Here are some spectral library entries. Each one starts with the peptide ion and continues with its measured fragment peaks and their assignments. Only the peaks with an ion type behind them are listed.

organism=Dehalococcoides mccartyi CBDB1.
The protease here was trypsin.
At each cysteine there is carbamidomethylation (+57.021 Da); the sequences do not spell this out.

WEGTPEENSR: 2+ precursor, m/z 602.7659
159.09	292	imm W
288.13	123	a2
316.13	257	b2
366.17	101	y6++
373.15	74	b3
446.20	47	a4
456.19	55	b4-H2O
474.20	63	b4
505.24	44	y4
594.25	133	prec-NH3++
731.33	999	y6
832.38	100	y7
871.40	52	y8-H2O
889.40	911	y8
1000.44	73	y9-H2O
1018.45	239	y9
Confidence in the match: near certain